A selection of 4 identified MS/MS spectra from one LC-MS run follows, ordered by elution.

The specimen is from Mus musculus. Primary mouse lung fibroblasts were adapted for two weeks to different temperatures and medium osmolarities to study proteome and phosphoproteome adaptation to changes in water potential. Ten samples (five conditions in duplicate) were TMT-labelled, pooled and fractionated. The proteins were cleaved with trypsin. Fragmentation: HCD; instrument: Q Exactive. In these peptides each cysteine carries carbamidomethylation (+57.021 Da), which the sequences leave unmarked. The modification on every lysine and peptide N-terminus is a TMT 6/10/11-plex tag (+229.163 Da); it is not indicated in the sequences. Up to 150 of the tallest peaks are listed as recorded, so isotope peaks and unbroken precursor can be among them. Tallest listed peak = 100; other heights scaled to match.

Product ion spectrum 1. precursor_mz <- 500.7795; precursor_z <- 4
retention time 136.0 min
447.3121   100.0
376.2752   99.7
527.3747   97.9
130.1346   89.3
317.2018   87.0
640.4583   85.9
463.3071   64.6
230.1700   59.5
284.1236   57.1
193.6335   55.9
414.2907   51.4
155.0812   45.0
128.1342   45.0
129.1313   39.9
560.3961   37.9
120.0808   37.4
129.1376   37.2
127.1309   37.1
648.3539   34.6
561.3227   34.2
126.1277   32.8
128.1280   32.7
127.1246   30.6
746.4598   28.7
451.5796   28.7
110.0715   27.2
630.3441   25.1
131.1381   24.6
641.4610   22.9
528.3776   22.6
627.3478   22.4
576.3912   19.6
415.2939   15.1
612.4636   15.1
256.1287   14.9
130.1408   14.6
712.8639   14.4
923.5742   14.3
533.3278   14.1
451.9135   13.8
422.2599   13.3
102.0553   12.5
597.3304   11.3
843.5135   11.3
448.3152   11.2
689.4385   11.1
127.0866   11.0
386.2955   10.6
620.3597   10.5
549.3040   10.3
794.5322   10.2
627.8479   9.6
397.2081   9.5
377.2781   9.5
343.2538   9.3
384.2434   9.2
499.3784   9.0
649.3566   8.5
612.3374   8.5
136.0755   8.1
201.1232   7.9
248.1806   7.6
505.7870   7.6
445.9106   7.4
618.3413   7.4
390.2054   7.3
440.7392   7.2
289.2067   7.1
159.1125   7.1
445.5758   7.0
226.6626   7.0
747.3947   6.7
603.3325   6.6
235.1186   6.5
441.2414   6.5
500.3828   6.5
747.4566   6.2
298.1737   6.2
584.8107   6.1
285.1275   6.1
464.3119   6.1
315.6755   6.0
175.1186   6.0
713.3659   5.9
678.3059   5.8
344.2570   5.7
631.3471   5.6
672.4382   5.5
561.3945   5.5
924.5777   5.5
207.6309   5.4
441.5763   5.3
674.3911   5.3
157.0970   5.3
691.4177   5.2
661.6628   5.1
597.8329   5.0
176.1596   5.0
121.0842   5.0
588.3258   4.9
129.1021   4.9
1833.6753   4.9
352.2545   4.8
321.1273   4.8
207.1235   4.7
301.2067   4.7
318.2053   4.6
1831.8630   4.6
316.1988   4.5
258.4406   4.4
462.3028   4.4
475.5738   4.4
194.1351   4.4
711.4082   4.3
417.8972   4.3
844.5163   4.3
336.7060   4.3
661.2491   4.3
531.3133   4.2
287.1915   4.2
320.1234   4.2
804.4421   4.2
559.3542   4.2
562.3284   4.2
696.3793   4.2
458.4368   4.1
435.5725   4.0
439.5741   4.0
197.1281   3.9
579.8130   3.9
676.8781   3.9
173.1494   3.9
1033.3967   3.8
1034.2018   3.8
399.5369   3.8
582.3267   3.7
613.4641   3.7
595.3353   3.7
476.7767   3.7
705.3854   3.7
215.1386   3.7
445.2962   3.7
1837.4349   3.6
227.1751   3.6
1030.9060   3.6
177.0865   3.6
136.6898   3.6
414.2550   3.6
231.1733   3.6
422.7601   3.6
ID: SPFSVGVSPSLDLSK plus a sodium ion in place of a proton (+21.982 Da), site not determined, probability 90%
Source protein: Filamin-A (Flna, Q8BTM8)
Position in protein: 959-973
Annotated peaks:
m/z 376.2752: y1
m/z 130.1346: reporter
m/z 317.2018: b1
m/z 463.3071: y2
m/z 230.1700: tag ion
m/z 128.1342: reporter
m/z 129.1313: reporter
m/z 120.0808: immonium F
m/z 129.1376: reporter
m/z 127.1309: reporter
m/z 648.3539: b4
m/z 561.3227: b3
m/z 126.1277: reporter
m/z 128.1280: reporter
m/z 127.1246: reporter
m/z 630.3441: b4-H2O
m/z 131.1381: reporter
m/z 627.3478: y10²⁺
m/z 576.3912: y3
m/z 130.1408: reporter
m/z 533.3278: a3
m/z 620.3597: a4
m/z 549.3040: y8²⁺
m/z 627.8479: y10²⁺ M+1
m/z 377.2781: y1 M+1
m/z 649.3566: b4 M+1
m/z 505.7870: y7²⁺
m/z 618.3413: y10-H2O²⁺
m/z 289.2067: a1
m/z 298.1737: internal PSL
m/z 464.3119: y2 M+1
m/z 631.3471: b4-H2O M+1
m/z 121.0842: immonium F M+1
m/z 318.2053: b1 M+1
m/z 804.4421: b6
m/z 562.3284: b3 M+1
m/z 696.3793: y4-NH3
m/z 676.8781: y11²⁺
m/z 445.2962: y2-H2O
m/z 414.2550: b2
m/z 231.1733: tag ion M+1

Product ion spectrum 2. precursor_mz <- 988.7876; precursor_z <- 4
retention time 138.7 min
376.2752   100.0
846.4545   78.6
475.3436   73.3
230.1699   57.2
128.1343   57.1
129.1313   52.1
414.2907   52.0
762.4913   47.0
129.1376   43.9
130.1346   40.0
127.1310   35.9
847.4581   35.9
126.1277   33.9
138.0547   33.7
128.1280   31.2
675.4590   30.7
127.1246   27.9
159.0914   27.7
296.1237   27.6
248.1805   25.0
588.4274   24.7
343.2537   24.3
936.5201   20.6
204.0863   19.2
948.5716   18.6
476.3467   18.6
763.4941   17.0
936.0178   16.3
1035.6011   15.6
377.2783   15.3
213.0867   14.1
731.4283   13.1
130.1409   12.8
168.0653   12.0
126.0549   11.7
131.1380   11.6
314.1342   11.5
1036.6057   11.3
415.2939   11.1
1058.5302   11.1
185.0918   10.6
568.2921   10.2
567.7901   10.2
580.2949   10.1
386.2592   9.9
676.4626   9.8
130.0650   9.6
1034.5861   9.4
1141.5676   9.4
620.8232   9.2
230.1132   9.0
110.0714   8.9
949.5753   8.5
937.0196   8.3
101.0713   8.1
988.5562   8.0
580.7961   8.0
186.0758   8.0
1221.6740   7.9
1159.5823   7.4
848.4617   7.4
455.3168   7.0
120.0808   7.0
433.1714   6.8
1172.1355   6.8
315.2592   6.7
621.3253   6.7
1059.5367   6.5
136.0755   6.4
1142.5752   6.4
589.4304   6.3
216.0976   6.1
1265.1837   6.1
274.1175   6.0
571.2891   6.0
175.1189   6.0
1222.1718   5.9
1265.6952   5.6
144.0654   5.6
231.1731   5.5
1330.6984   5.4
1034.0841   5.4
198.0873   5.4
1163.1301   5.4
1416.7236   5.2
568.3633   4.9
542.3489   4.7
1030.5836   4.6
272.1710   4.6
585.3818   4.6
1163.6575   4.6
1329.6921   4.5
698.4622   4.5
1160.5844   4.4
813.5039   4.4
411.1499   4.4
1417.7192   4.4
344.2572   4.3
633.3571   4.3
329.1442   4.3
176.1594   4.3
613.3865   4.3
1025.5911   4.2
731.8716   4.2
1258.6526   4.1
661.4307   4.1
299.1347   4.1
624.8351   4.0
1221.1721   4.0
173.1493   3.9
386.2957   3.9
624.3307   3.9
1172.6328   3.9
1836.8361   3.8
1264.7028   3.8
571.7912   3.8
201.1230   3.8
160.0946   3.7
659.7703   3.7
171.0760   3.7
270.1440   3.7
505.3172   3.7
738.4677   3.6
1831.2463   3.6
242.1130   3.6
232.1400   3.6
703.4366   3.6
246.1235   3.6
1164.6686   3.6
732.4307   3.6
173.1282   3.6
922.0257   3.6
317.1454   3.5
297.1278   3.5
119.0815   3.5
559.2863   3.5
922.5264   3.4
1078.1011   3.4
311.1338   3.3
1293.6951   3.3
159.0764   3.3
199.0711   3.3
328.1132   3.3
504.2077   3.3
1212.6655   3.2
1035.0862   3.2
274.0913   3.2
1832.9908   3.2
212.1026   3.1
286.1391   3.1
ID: LAPGYDPDTVASPKPVSSTVSGTTQSWSSLVK with an M+2 precursor, probability 99%
Explained intensity: 79%
Source protein: E3 ubiquitin-protein ligase HECTD1 (Hectd1, Q69ZR2)
Position in protein: 1339-1370
Annotated peaks:
m/z 376.2752: y1
m/z 846.4545: b6
m/z 475.3436: y2
m/z 230.1699: tag ion
m/z 128.1343: reporter
m/z 129.1313: reporter
m/z 414.2907: b2
m/z 762.4913: y5
m/z 129.1376: reporter
m/z 130.1346: reporter
m/z 127.1310: reporter
m/z 847.4581: b6 M+1
m/z 126.1277: reporter
m/z 128.1280: reporter
m/z 675.4590: y4
m/z 127.1246: reporter
m/z 159.0914: immonium W
m/z 296.1237: internal PDT-H2O
m/z 588.4274: y3
m/z 343.2537: b1
m/z 936.5201: b14²⁺ M+1
m/z 948.5716: y6
m/z 476.3467: y2 M+1
m/z 763.4941: y5 M+1
m/z 936.0178: b14²⁺
m/z 1035.6011: y7
m/z 377.2783: y1 M+1
m/z 213.0867: internal DP
m/z 731.4283: b5
m/z 130.1409: reporter
m/z 131.1380: reporter
m/z 314.1342: internal PDT
m/z 1036.6057: y7 M+1
m/z 415.2939: b2 M+1
m/z 1058.5302: b8
m/z 185.0918: internal SP
m/z 676.4626: y4 M+1
m/z 1034.5861: b16²⁺ M+1
m/z 1141.5676: b9-H2O
m/z 230.1132: internal TQ
m/z 949.5753: y6 M+1
m/z 937.0196: b14²⁺ M+2
m/z 101.0713: immonium Q
m/z 1221.6740: b20²⁺ M+1
m/z 1159.5823: b9
m/z 848.4617: b6 M+2
m/z 455.3168: internal PK
m/z 433.1714: internal PGYD
m/z 315.2592: a1
m/z 1059.5367: b8 M+1
m/z 136.0755: immonium Y
m/z 1142.5752: b9-H2O M+1
m/z 589.4304: y3 M+1
m/z 216.0976: internal QS
m/z 274.1175: internal SW
m/z 1222.1718: b20²⁺ M+2
m/z 1265.6952: y9 M+1
m/z 231.1731: tag ion M+1
m/z 1330.6984: b11 M+1
m/z 1034.0841: b16²⁺
m/z 198.0873: internal QS-H2O
m/z 1163.1301: b19-NH3²⁺
m/z 1416.7236: b12
m/z 568.3633: b4
m/z 542.3489: internal SPK
m/z 1163.6575: y8
m/z 1329.6921: b11
m/z 1160.5844: b9 M+1
m/z 1417.7192: b12 M+1
m/z 344.2572: b1 M+1
m/z 613.3865: internal ASPK
m/z 1258.6526: b10
m/z 299.1347: internal TQS-H2O
m/z 1221.1721: b20²⁺
m/z 386.2957: a2
m/z 1264.7028: y9
m/z 201.1230: internal TV
m/z 160.0946: immonium W M+1
m/z 738.4677: internal PKPVS
m/z 703.4366: a5
m/z 246.1235: internal SW-CO
m/z 1164.6686: y8 M+1
m/z 732.4307: b5 M+1
m/z 173.1282: internal TV-CO
m/z 317.1454: internal TQS
m/z 297.1278: internal PDT-H2O M+1
m/z 159.0764: internal AS
m/z 328.1132: internal DPD
m/z 1212.6655: b20-NH3²⁺
m/z 1035.0862: b16²⁺ M+2
m/z 212.1026: internal TQ-H2O

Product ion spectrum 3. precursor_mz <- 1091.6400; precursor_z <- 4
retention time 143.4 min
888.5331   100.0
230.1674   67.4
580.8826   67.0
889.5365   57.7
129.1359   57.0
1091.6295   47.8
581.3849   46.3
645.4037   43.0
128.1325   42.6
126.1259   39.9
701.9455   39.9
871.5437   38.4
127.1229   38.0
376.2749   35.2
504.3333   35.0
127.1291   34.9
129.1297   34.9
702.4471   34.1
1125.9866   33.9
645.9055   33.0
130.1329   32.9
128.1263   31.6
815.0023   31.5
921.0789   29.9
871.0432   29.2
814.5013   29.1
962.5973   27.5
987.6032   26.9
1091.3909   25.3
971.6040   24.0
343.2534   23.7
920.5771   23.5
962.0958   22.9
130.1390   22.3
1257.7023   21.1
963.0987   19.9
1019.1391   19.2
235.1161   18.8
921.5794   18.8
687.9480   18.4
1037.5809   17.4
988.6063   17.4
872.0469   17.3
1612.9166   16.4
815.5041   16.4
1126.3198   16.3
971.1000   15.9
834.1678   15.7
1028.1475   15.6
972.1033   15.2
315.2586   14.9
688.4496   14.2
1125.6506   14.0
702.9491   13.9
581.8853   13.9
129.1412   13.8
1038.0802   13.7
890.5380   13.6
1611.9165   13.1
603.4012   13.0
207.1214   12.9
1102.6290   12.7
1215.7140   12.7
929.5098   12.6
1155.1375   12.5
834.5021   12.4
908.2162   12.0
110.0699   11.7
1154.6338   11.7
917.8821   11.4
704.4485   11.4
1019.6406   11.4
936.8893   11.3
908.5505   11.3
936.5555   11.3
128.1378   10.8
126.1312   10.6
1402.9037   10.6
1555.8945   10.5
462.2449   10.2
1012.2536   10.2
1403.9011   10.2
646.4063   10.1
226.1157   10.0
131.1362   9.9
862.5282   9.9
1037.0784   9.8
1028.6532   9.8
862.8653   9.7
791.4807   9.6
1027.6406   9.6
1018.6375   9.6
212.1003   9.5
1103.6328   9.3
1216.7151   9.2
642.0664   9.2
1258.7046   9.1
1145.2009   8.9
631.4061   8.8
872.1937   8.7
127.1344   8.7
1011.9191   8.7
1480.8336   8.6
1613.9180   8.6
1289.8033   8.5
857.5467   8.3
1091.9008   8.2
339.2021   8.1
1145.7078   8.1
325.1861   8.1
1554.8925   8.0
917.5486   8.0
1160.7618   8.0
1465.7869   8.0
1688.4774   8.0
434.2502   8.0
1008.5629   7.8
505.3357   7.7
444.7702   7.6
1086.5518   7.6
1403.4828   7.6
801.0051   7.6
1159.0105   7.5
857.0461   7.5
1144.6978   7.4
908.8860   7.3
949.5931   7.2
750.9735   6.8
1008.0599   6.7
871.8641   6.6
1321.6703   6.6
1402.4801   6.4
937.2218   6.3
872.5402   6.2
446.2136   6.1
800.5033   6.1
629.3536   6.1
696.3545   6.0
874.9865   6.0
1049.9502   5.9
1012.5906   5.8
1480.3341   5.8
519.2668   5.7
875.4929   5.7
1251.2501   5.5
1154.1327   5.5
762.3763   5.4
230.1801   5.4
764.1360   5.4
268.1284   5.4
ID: KKTDELPQLVTLPHPNLHGPEILDVPSTVQK with an M+3 precursor, probability 90%; else KKTDELPQLVTLPHPN[Deamidated]LHGPEILDVPSTVQK with an M+2 precursor, probability 10%
Explained intensity: 74%
Source protein: Fibronectin (Fn1, P11276)
Position in protein: 2079-2109
Annotated peaks, taking the likeliest candidate:
m/z 888.5331: y6
m/z 230.1674: tag ion
m/z 580.8826: b4²⁺
m/z 889.5365: y6 M+1
m/z 129.1359: reporter
m/z 581.3849: b4²⁺ M+1
m/z 645.4037: b5²⁺
m/z 128.1325: reporter
m/z 126.1259: reporter
m/z 701.9455: b6²⁺
m/z 871.5437: b9²⁺ M+1
m/z 127.1229: reporter
m/z 376.2749: y1
m/z 504.3333: y2
m/z 127.1291: reporter
m/z 129.1297: reporter
m/z 702.4471: b6²⁺ M+1
m/z 645.9055: b5²⁺ M+1
m/z 130.1329: reporter
m/z 128.1263: reporter
m/z 815.0023: b8²⁺ M+1
m/z 921.0789: b10²⁺ M+1
m/z 871.0432: b9²⁺
m/z 814.5013: b8²⁺
m/z 962.5973: b11-H2O²⁺ M+1
m/z 987.6032: y7
m/z 971.6040: b11²⁺ M+1
m/z 920.5771: b10²⁺
m/z 962.0958: b11-H2O²⁺
m/z 130.1390: reporter
m/z 963.0987: b11-H2O²⁺ M+2
m/z 1019.1391: b12-NH3²⁺
m/z 235.1161: internal PH
m/z 921.5794: b10²⁺ M+2
m/z 1037.5809: y17²⁺ M+1
m/z 988.6063: y7 M+1
m/z 872.0469: b9²⁺ M+2
m/z 1612.9166: y13 M+1
m/z 815.5041: b8²⁺ M+2
m/z 971.1000: b11²⁺
m/z 1028.1475: b12²⁺ M+1
m/z 972.1033: b11²⁺ M+2
m/z 702.9491: b6²⁺ M+2
m/z 581.8853: b4²⁺ M+2
m/z 129.1412: reporter
m/z 1038.0802: y17²⁺ M+2
m/z 890.5380: y6 M+2
m/z 1611.9165: y13
m/z 603.4012: y3
m/z 207.1214: internal PH-CO
m/z 1102.6290: y8
m/z 1215.7140: y9
m/z 1155.1375: y19²⁺ M+2
m/z 110.0699: immonium H
m/z 1154.6338: y19²⁺ M+1
m/z 704.4485: y4
m/z 1019.6406: b12-NH3²⁺ M+1
m/z 128.1378: reporter
m/z 126.1312: reporter
m/z 1555.8945: y12 M+1
m/z 462.2449: internal HPNL
m/z 646.4063: b5²⁺ M+2
m/z 131.1362: reporter
m/z 862.5282: b9-NH3²⁺
m/z 1037.0784: y17²⁺
m/z 1028.6532: b12²⁺ M+2
m/z 791.4807: y5
m/z 1027.6406: b12²⁺
m/z 1018.6375: b12-H2O²⁺
m/z 212.1003: internal PN
m/z 1103.6328: y8 M+1
m/z 1216.7151: y9 M+1
m/z 1145.2009: b14²⁺ M+1
m/z 127.1344: reporter
m/z 1613.9180: y13 M+2
m/z 1289.8033: b5
m/z 339.2021: internal LPQ
m/z 1145.7078: b14²⁺ M+2
m/z 325.1861: internal PNL
m/z 1554.8925: y12
m/z 1160.7618: b4
m/z 505.3357: y2 M+1
m/z 444.7702: y6²⁺
m/z 1144.6978: b14²⁺
m/z 446.2136: internal PHPN
m/z 696.3545: internal PHPNLH
m/z 874.9865: y14²⁺
m/z 519.2668: internal PNLHG
m/z 875.4929: y14²⁺ M+1
m/z 1154.1327: y19²⁺

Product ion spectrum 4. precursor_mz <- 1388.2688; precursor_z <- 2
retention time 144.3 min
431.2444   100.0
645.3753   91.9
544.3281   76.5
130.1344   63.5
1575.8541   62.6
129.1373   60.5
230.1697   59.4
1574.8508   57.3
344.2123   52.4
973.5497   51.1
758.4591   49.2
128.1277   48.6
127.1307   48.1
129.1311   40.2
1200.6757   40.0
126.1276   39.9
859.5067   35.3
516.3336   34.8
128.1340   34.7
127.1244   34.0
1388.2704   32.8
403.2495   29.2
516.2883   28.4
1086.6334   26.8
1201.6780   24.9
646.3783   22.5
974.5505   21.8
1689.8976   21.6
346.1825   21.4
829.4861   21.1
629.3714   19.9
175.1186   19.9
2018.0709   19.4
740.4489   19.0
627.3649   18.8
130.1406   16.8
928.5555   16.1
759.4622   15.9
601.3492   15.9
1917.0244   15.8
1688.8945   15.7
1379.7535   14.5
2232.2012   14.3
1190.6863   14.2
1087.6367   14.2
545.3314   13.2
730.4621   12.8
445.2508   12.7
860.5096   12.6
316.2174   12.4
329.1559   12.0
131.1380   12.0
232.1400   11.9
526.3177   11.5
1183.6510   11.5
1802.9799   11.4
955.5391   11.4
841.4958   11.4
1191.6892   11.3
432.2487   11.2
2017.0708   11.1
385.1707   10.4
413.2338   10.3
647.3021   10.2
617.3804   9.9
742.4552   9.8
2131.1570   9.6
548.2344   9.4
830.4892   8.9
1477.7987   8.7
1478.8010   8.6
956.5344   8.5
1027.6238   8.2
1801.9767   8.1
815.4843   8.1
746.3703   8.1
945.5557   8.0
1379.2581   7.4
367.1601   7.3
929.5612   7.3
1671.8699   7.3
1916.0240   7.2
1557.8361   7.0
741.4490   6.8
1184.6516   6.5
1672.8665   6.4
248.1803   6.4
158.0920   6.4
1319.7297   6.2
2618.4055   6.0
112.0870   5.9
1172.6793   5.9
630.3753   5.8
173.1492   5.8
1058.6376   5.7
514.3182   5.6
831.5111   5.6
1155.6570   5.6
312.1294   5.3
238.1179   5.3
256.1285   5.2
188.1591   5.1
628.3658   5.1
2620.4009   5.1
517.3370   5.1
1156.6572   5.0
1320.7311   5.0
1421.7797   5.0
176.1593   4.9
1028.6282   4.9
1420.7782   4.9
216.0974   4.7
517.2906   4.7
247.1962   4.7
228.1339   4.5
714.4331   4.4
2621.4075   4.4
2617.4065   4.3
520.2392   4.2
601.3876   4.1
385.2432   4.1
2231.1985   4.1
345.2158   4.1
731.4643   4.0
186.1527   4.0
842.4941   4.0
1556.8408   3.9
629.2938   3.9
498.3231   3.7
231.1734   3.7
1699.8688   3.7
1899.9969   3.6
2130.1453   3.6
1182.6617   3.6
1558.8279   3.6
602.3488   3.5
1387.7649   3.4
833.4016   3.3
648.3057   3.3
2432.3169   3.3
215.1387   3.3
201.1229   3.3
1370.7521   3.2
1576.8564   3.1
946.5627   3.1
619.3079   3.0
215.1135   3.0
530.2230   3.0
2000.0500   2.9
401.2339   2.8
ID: NSITLTNLNPGTEYVVSIIAVNGR with an M+1 precursor, probability 99%
Explained intensity: 93%
Source protein: Fibronectin (Fn1, P11276)
Position in protein: 1501-1524
Annotated peaks:
m/z 431.2444: b2
m/z 645.3753: b4
m/z 544.3281: b3
m/z 130.1344: reporter
m/z 1575.8541: y15 M+1
m/z 129.1373: reporter
m/z 230.1697: tag ion
m/z 1574.8508: y15
m/z 344.2123: b1
m/z 973.5497: b7
m/z 758.4591: b5
m/z 128.1277: reporter
m/z 127.1307: reporter
m/z 129.1311: reporter
m/z 1200.6757: b9
m/z 126.1276: reporter
m/z 859.5067: b6
m/z 516.3336: a3
m/z 128.1340: reporter
m/z 127.1244: reporter
m/z 1388.2704: precursor²⁺ M+1
m/z 403.2495: a2
m/z 516.2883: y5
m/z 1086.6334: b8
m/z 1201.6780: b9 M+1
m/z 646.3783: b4 M+1
m/z 974.5505: b7 M+1
m/z 1689.8976: y16 M+1
m/z 346.1825: y3
m/z 829.4861: y8
m/z 629.3714: y6
m/z 175.1186: y1
m/z 2018.0709: y19 M+1
m/z 740.4489: b5-H2O
m/z 627.3649: b4-H2O
m/z 130.1406: reporter
m/z 928.5555: y9
m/z 759.4622: b5 M+1
m/z 1917.0244: y18 M+1
m/z 1688.8945: y16
m/z 1379.7535: precursor-NH3²⁺ M+1
m/z 2232.2012: y21 M+1
m/z 1190.6863: y11
m/z 1087.6367: b8 M+1
m/z 545.3314: b3 M+1
m/z 730.4621: a5
m/z 445.2508: y4
m/z 860.5096: b6 M+1
m/z 316.2174: a1
m/z 329.1559: y3-NH3
m/z 131.1380: reporter
m/z 232.1400: y2
m/z 526.3177: b3-H2O
m/z 1183.6510: b9-NH3
m/z 1802.9799: y17 M+1
m/z 955.5391: b7-H2O
m/z 841.4958: b6-H2O
m/z 1191.6892: y11 M+1
m/z 432.2487: b2 M+1
m/z 2017.0708: y19
m/z 385.1707: internal PGTE
m/z 413.2338: b2-H2O
m/z 647.3021: internal PGTEYV
m/z 617.3804: a4
m/z 742.4552: y7
m/z 2131.1570: y20 M+1
m/z 548.2344: internal PGTEY
m/z 830.4892: y8 M+1
m/z 1477.7987: y14
m/z 1478.8010: y14 M+1
m/z 956.5344: b7-H2O M+1
m/z 1027.6238: y10
m/z 1801.9767: y17
m/z 945.5557: a7
m/z 1379.2581: precursor-NH3²⁺
m/z 929.5612: y9 M+1
m/z 1671.8699: y16-NH3
m/z 1916.0240: y18
m/z 1557.8361: y15-NH3
m/z 741.4490: b5-H2O M+1
m/z 1184.6516: b9-NH3 M+1
m/z 1672.8665: y16-NH3 M+1
m/z 158.0920: y1-NH3
m/z 1319.7297: y12
m/z 112.0870: immonium R-NH3
m/z 1172.6793: y11-H2O
m/z 630.3753: y6 M+1
m/z 1058.6376: a8
m/z 831.5111: a6
m/z 238.1179: internal PGT-H2O
m/z 256.1285: internal PGT
m/z 628.3658: b4-H2O M+1
m/z 517.3370: a3 M+1
m/z 1320.7311: y12 M+1
m/z 1421.7797: y13 M+1
m/z 1028.6282: y10 M+1
m/z 1420.7782: y13
m/z 216.0974: internal TN
m/z 517.2906: y5 M+1
m/z 228.1339: internal NL
m/z 385.2432: internal SIIA
m/z 2231.1985: y21
m/z 345.2158: b1 M+1
m/z 731.4643: a5 M+1
m/z 842.4941: b6-H2O M+1
m/z 1556.8408: y15-H2O
m/z 231.1734: tag ion M+1
m/z 2130.1453: y20
m/z 1182.6617: b9-H2O
m/z 1558.8279: y15-NH3 M+1
m/z 1387.7649: precursor²⁺
m/z 648.3057: internal PGTEYV M+1
m/z 215.1387: internal IT
m/z 201.1229: internal SI
m/z 1576.8564: y15 M+2
m/z 946.5627: a7 M+1
m/z 215.1135: y2-NH3
m/z 2000.0500: y19-NH3